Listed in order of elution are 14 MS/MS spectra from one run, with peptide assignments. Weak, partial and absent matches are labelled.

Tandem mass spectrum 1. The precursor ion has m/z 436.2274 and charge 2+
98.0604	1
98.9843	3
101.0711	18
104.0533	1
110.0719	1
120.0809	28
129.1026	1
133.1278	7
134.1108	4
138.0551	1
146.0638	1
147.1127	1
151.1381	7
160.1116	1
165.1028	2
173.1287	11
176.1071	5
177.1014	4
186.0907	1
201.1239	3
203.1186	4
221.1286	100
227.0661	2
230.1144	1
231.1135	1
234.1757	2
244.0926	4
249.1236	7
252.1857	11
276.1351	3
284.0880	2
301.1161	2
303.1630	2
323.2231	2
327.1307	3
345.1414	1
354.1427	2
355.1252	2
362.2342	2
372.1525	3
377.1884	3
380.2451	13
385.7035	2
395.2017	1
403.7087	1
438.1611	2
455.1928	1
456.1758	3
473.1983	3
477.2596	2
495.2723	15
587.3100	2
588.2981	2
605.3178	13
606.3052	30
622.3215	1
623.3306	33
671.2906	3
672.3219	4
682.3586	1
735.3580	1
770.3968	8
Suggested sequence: TFQDGATK(+4)
Est. probability: 99%
Calculated mass: 870.4385 Da | Bond coverage: 7 of 7
Annotation:
221.13	a2
623.33	y6
606.31	y6-NH3
120.08	Imm-F
101.07	Imm-Q
495.27	y5
605.32	y6-H2O
380.25	y4
252.19	y2
770.40	y7
151.14	y1
133.13	y1-H2O
249.12	b2
244.09	internal QD
134.11	y1-NH3
372.15	internal QDGA
276.14	internal FQ
385.70	y7^2
362.23	y4-H2O
234.18	y2-H2O
303.16	y6-H2O^2
301.12	internal QDG
323.22	y3
477.26	y5-H2O
230.11	internal GAT
345.14	internal DGAT
231.11	b2-H2O

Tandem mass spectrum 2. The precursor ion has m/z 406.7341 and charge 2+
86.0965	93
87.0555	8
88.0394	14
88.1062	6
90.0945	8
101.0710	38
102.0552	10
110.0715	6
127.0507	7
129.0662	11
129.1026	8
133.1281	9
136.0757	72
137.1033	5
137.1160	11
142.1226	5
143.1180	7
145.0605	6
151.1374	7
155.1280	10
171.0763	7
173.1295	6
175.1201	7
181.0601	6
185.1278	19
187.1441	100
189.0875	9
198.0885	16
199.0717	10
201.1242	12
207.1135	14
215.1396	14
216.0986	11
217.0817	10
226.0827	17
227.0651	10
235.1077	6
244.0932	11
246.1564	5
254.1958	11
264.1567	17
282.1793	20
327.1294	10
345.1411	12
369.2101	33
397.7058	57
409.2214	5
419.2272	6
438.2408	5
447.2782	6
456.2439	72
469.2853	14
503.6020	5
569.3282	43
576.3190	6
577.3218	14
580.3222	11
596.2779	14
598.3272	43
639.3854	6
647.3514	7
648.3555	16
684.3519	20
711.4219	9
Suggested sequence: TLESQVK(+8)
Est. probability: 80%
Annotation:
187.14	a2
86.10	Imm-L/I
598.33	y5
101.07	Imm-Q
215.14	b2
469.29	y4
345.14	internal ESQ
254.20	y2
137.12	y1-H2O
580.32	y5-H2O
102.06	Imm-E
327.13	internal ESQ-H2O
155.13	y1
711.42	y6

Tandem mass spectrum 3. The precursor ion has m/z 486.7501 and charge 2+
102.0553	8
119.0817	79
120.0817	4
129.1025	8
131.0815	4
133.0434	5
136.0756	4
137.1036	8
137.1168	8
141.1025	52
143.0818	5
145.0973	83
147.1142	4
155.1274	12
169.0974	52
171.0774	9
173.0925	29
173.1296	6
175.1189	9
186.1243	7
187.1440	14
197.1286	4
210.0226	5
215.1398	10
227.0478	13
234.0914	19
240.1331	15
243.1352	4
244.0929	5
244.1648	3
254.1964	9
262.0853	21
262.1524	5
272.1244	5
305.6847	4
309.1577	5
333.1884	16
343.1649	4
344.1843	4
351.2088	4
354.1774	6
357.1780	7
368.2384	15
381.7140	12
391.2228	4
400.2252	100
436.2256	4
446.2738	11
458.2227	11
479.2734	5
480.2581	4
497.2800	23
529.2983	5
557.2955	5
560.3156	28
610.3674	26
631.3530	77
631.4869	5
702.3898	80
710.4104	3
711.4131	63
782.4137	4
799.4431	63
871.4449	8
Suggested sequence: unknown

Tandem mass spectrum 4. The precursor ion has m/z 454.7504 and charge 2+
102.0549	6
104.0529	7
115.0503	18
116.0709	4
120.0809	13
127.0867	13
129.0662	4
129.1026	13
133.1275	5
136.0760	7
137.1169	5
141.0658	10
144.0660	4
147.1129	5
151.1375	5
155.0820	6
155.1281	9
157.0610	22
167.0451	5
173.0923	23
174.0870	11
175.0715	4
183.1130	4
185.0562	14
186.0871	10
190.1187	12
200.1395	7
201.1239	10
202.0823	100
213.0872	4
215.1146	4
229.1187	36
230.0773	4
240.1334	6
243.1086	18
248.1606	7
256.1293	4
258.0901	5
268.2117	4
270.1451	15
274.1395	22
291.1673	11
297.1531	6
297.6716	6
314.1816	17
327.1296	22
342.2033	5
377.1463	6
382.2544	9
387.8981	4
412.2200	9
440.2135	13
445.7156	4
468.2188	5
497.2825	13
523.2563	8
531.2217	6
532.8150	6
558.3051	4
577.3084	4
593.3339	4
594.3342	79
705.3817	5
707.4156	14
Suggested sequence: SNLPDNLK(+8)
Est. probability: 99%
Calculated mass: 907.4854 Da | Bond coverage: 6 of 7
Annotation:
202.08	b2
594.33	y5
327.13	internal PDN
707.42	y6
185.06	b2-NH3
440.21	internal NLPD
497.28	y4
174.09	a2
412.22	b4
382.25	y3
155.13	y1
297.67	y5^2
297.15	b3-H2O
137.12	y1-H2O
577.31	y5-NH3
268.21	y2

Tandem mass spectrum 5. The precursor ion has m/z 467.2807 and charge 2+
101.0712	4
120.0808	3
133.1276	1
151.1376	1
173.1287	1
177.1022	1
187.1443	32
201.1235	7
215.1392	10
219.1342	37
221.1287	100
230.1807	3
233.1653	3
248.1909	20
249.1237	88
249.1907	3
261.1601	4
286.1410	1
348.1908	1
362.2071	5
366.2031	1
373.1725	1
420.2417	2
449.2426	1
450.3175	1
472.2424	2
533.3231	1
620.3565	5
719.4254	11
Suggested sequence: TIVSIGDPK(+4)
Est. probability: 99%
Calculated mass: 932.5481 Da | Bond coverage: 6 of 8
Annotation:
187.14	a2
248.19	y2
719.43	y7
215.14	b2
620.36	y6
230.18	y2-H2O
420.24	y4
151.14	y1
533.32	y5
286.14	internal IGD
133.13	y1-H2O
373.17	internal SIGD

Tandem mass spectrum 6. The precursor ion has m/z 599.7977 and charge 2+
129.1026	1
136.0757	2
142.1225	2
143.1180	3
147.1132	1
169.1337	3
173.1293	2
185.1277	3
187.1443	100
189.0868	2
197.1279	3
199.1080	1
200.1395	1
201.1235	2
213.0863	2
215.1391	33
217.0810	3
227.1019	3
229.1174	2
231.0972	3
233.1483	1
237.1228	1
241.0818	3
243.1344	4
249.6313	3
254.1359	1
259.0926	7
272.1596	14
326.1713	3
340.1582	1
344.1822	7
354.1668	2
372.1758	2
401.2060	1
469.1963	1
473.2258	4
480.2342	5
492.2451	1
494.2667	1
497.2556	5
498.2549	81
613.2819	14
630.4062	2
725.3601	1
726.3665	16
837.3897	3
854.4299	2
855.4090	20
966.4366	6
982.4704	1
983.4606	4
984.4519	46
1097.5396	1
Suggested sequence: TLEELDPESR(+10)
Est. probability: 99%
Calculated mass: 1197.5753 Da | Bond coverage: 9 of 9
Annotation:
187.14	a2
498.25	y4
984.45	y8
215.14	b2
855.41	y7
726.37	y6
272.16	y2
613.28	y5
344.18	b3
259.09	internal EE
966.44	y8-H2O
243.13	internal LE
473.23	b4
241.08	internal EE-H2O
326.17	b3-H2O
217.08	internal ES
231.10	internal EE-CO
197.13	b2-H2O
227.10	internal PE
185.13	y1
354.17	internal LEE-H2O
372.18	internal LEE
229.12	internal LD
201.12	internal LD-CO
213.09	internal DP
189.09	internal ES-CO
199.11	internal PE-CO
1097.54	y9
401.21	y3

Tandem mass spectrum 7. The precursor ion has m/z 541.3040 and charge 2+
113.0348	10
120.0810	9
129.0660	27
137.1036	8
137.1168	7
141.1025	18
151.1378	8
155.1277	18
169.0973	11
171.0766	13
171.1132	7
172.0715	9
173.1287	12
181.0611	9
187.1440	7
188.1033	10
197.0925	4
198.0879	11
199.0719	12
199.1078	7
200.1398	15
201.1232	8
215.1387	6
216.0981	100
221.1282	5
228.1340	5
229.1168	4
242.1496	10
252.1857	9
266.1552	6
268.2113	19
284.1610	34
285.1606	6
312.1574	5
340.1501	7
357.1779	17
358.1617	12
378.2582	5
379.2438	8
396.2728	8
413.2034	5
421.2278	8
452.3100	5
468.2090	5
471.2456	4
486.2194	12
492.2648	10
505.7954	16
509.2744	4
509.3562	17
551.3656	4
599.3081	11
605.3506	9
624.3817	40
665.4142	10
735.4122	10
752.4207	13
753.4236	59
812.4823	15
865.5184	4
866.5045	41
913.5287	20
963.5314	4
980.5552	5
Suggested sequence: TNIEDLQIK(+8)
Est. probability: 99%
Calculated mass: 1080.5906 Da | Bond coverage: 8 of 8
Annotation:
216.10	b2
753.42	y6
866.50	y7
624.38	y5
268.21	y2
155.13	y1
357.18	internal NIE
509.36	y4
200.14	internal NI-CO
358.16	internal IED
199.07	b2-NH3
486.22	internal EDLQ
198.09	b2-H2O
735.41	y6-H2O
242.15	internal LQ
188.10	a2
396.27	y3
379.24	y3-NH3
201.12	internal DL-CO
137.12	y1-H2O
340.15	internal IED-H2O
378.26	y3-H2O
980.56	y8
228.13	internal NI
312.16	b3-NH3
963.53	y8-NH3
229.12	internal DL
471.25	internal IEDL

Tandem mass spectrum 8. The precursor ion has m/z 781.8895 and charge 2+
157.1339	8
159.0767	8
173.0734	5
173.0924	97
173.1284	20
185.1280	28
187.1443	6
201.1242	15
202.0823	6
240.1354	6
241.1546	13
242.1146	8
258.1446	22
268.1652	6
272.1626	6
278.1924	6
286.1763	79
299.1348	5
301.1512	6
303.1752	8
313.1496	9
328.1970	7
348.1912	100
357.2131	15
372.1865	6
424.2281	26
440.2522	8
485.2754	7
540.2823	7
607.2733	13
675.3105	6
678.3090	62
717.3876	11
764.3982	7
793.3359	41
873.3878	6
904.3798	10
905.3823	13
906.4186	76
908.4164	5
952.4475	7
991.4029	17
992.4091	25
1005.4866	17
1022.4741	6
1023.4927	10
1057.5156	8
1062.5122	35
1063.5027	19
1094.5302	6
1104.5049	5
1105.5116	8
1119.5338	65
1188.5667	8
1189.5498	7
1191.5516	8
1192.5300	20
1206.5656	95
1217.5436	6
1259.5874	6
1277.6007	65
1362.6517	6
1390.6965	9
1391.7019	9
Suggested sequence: TALASGGVLDASGDYR(+10)
Est. probability: 99%
Calculated mass: 1561.7612 Da | Bond coverage: 12 of 15
Annotation:
348.19	y2
173.09	b2
1206.57	y12
286.18	b3
906.42	y8
1119.53	y11
1277.60	y13
678.31	y6
793.34	y7
1062.51	y10
185.13	y1
1005.49	y9
357.21	b4
607.27	y5
1391.70	y14 13C
1390.70	y14
159.08	internal AS
540.28	b7-H2O
268.17	b3-H2O
272.16	internal LAS
202.08	internal SGG
301.15	internal SGGV
1259.59	y13-H2O

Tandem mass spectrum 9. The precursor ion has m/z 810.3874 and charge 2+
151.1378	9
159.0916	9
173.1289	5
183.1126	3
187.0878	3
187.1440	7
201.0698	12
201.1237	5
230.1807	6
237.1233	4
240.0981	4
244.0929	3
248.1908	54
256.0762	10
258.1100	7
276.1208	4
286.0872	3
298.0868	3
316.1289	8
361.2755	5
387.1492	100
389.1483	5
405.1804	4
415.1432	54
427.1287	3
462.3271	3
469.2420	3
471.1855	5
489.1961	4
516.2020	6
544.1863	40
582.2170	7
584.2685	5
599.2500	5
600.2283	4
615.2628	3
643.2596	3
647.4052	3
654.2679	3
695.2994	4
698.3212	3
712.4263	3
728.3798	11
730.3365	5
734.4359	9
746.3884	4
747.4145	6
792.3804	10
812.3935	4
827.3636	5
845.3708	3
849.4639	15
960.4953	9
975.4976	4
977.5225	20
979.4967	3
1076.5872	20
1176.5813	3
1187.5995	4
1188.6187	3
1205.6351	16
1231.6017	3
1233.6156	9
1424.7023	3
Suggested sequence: C[+125.0477]WEVQDSGQTIPK[+4.0251]
Est. probability: 90%
Annotation:
387.15	a2
415.14	b2
248.19	y2
544.19	b3
977.52	y9
1076.59	y10
1205.64	y11
849.46	y8
201.07	a1
960.50	y9-NH3
159.09	Imm-W
734.44	y7
151.14	y1
316.13	internal WE
230.18	y2-H2O
361.28	y3
643.26	b4
615.26	a4
462.33	y4
1188.62	y11-NH3
244.09	internal QD
647.41	y6

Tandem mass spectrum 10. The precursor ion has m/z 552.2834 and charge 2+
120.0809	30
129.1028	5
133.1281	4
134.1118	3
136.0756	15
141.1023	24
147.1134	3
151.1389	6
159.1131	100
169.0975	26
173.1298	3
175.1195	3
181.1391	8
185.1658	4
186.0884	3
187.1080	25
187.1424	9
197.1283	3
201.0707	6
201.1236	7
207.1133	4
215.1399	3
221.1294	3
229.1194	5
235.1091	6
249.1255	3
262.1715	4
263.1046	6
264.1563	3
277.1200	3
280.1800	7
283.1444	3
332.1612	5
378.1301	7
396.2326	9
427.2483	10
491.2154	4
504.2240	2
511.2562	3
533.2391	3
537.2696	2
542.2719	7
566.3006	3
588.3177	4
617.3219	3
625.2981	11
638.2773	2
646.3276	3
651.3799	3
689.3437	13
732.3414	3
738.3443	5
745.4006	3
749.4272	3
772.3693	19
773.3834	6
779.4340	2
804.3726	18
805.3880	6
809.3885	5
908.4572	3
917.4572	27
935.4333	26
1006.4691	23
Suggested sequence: SVLDFDFEK(+4)
Est. probability: 99%
Calculated mass: 1102.5484 Da | Bond coverage: 7 of 8
Annotation:
159.11	a2
120.08	Imm-F
917.46	y7
169.10	b2-H2O
187.11	b2
804.37	y6
689.34	y5
427.25	y3
280.18	y2
378.13	internal DFD
542.27	y4
201.12	internal LD-CO
263.10	internal DF
151.14	y1
235.11	internal DF-CO
229.12	internal LD
491.22	internal LDFD
133.13	y1-H2O
262.17	y2-H2O
249.13	internal FE-CO
134.11	y1-NH3
277.12	internal FE

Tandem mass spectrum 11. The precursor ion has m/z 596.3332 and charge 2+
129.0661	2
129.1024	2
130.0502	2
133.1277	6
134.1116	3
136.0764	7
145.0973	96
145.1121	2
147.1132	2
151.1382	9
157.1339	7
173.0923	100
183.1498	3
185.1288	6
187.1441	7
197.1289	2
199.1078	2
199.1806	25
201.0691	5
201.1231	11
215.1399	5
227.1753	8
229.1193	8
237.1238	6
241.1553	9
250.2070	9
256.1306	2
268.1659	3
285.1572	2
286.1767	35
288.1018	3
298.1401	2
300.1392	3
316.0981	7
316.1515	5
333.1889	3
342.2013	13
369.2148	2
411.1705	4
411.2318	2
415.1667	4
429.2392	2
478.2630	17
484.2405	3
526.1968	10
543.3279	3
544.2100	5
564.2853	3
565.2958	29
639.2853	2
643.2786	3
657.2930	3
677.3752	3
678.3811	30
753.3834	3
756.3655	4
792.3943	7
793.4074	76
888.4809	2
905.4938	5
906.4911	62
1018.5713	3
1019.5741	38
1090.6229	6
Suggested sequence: TALLDISC[+125.0477]VK[+4.0251]
Est. probability: 90%
Annotation:
173.09	b2
145.10	a2
793.41	y6
906.49	y7
1019.57	y8
286.18	b3
678.38	y5
565.30	y4
199.18	internal LL-CO
478.26	y3
342.20	internal LLD
201.12	internal IS
151.14	y1
250.21	y2
227.18	internal LL
229.12	internal LD
157.13	internal AL-CO
316.10	internal SC[+125.0477]
1090.62	y9
185.13	internal AL
133.13	y1-H2O
316.15	internal DIS
544.21	internal DISC[+125.0477]
415.17	internal SC[+125.0477]V
134.11	y1-NH3
268.17	b3-H2O
288.10	internal SC[+125.0477]-CO
298.14	internal DIS-H2O
888.48	y7-H2O

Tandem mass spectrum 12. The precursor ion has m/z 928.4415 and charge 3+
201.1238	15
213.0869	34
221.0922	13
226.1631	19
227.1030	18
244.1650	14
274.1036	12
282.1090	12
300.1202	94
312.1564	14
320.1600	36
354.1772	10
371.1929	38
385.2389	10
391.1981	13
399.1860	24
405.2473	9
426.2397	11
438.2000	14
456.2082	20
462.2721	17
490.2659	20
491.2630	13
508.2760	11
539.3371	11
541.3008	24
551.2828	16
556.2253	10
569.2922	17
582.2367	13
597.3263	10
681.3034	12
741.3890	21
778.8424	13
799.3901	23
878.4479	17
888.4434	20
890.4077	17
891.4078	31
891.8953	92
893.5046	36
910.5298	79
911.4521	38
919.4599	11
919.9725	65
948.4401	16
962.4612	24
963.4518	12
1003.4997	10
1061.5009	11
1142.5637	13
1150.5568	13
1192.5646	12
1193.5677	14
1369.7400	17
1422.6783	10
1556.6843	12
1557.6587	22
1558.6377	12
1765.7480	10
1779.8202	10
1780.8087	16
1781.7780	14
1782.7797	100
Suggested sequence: SPDVGLYGVIPEC[+125.0477]GETYHSDLAEAK[+8.0142]
Est. probability: 90%
Annotation:
1782.78	y15
300.12	b3
891.90	y15^2
371.19	y7^2
320.16	internal YGV
213.09	internal PD
399.19	b4
541.30	a6
741.39	y7
456.21	b5
888.44	b9
226.16	y2
227.10	internal PE
878.45	y8
569.29	b6
948.44	y16^2
551.28	b6-H2O
438.20	b5-H2O
312.16	internal PDV
778.84	y13^2
1142.56	y10
391.20	internal GLYG
221.09	internal YG
282.11	b3-H2O
1556.68	y13
426.24	y4
539.34	y5
1765.75	y15-NH3

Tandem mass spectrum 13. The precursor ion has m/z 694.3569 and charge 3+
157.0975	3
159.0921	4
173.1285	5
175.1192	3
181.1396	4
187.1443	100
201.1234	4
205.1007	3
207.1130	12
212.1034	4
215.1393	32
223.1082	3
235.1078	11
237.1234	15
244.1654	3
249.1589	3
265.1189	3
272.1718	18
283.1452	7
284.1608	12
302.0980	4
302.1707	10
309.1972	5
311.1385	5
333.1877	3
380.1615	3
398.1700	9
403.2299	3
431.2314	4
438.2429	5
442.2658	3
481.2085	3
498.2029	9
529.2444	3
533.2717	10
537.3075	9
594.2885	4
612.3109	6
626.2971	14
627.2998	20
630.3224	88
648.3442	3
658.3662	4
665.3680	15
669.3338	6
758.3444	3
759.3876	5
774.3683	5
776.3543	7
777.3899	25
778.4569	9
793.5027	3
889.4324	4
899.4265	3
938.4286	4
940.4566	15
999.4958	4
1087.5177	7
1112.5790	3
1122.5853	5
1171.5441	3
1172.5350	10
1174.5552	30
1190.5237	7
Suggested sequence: TPETAEFLGEDLLQVEQR(+6)
Est. probability: 90%
Calculated mass: 2080.0420 Da | Bond coverage: 9 of 17
Annotation:
665.37	y5
778.46	y6
537.31	y4
1190.52	b11
776.35	b7
309.20	y2
438.24	y3
181.14	y1
889.43	b8
648.34	y5-NH3
758.34	b7-H2O
333.19	y5^2

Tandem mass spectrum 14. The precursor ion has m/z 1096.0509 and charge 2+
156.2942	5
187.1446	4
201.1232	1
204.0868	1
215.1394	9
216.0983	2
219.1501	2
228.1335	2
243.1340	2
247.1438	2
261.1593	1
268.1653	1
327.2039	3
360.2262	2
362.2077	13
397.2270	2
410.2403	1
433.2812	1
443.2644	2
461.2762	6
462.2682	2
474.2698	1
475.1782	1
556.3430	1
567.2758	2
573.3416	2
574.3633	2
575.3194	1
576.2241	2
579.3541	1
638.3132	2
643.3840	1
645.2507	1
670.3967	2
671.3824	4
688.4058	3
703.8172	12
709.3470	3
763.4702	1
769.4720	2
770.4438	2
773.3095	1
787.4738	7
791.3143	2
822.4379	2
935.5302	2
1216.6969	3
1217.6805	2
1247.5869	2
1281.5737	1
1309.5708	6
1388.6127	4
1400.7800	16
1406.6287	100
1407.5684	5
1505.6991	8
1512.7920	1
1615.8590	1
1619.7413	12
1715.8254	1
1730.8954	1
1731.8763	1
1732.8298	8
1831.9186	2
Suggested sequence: TSGSQDSQPSPLALLAATC[+125.0477]SK[+4.0251]
Est. probability: 90%
Annotation:
1400.78	y13
709.35	y6
1216.70	y11
822.44	y7
567.28	y4
935.53	y8
576.22	b6
638.31	y5
791.31	b8
1615.86	y15
773.31	b8-H2O
1730.90	y16
645.25	b7-H2O

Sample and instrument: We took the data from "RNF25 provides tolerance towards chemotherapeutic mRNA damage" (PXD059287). The sample derives from Homo sapiens. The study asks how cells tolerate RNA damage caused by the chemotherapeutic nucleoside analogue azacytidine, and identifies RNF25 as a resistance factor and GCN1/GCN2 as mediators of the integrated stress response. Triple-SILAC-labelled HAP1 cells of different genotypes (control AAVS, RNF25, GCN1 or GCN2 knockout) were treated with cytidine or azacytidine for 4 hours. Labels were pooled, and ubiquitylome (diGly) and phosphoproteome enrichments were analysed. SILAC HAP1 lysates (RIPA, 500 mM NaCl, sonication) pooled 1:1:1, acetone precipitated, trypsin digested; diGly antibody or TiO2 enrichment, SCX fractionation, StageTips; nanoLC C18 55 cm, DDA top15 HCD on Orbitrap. The sample: strain: HAP1; material: cells; dose: 5 µM; time: 4 hours; extract: diGly (ubiquitin remnant) peptide enrichment. Protease: trypsin. Instrument used: Q Exactive Plus. Fragmentation used: HCD.